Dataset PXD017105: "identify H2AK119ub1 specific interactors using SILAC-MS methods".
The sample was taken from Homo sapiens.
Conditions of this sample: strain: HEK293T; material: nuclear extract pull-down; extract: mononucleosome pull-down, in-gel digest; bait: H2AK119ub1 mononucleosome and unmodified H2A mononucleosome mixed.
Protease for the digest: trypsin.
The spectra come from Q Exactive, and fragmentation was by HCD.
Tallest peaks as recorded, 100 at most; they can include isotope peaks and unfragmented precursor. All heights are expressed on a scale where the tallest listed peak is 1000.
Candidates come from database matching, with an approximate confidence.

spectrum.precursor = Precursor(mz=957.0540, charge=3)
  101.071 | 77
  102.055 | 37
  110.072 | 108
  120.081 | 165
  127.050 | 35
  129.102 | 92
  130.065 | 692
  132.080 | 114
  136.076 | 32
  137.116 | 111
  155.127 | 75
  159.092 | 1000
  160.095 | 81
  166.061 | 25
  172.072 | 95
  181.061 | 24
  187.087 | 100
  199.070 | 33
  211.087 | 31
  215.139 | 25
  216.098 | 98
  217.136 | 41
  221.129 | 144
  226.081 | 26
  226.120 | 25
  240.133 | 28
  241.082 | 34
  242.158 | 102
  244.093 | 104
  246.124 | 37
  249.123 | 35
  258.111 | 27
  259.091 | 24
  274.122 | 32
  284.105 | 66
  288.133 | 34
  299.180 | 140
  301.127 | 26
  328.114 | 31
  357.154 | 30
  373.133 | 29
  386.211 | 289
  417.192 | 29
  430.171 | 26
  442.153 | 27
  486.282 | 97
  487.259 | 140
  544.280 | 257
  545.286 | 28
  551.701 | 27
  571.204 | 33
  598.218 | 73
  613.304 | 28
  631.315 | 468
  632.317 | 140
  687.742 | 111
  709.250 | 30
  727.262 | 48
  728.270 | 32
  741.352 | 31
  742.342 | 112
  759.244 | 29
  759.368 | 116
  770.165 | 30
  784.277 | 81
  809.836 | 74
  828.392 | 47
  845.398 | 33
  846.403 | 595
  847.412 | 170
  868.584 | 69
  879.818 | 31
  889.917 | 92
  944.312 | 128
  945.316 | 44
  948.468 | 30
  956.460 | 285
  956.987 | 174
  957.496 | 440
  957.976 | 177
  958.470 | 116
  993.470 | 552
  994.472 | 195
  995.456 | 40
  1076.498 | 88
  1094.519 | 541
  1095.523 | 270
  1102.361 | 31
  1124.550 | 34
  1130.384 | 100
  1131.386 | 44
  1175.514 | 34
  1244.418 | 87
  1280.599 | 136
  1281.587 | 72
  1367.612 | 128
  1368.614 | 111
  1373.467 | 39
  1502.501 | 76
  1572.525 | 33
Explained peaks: 155.13: y1 | 242.16: y2 | 299.18: y3 | 386.21: y4 | 487.26: y5 | 544.28: y6 | 631.32: y7 | 759.37: y8 | 846.40: y9 | 993.47: y10 | 1094.52: y11 | 1280.60: y12 | 1367.61: y13 | 172.07: b2 | 598.22: b6 | 727.26: b7 | 784.28: b8 | 944.31: b9 | 1130.38: b10 | 1244.42: b11 | 1373.47: b12 | 1502.50: b13 | 137.12: y1-18 | 613.30: y7-18 | 741.35: y8-18 | 742.34: y8-17 | 828.39: y9-18 | 1076.50: y11-18 | 709.25: b7-18 | 1572.53: b14-17 | 879.82: b15-17^2 | 216.10: internal SQ | 221.13: internal TF-28 | 226.08: internal NE-18 | 241.08: internal EE-18 | 244.09: internal NE | 249.12: internal TF | 259.09: internal EE | 288.13: internal WT | 301.13: internal WN | 373.13: internal NEE | 430.17: internal WNE | 101.07: imm(Q) | 102.06: imm(E) | 110.07: imm(H) | 120.08: imm(F) | 159.09: imm(W) | 160.10: imm(W)+i | 545.29: y6+i | 632.32: y7+i | 728.27: b7+i | 847.41: y9+i | 945.32: b9+i | 994.47: y10+i | 1095.52: y11+i | 1131.39: b10+i | 1368.61: y13+i
Top candidate: GNSSDHEGC[Carbamidomethyl]WNEESWTFSQSGTSGSK[Label:13C(6)15N(2)], 0.99
Formula: C111[13C]6H165N33[15N]2O48S
Error: -0.3 ppm
Explained intensity: 69%
Cleavages seen: 21 of 25
Source protein: HMG box transcription factor BBX (BBX, Q8WY36)
Protein positions: 646-671
Residues whose order the peaks leave open: G1-N2, S3-H6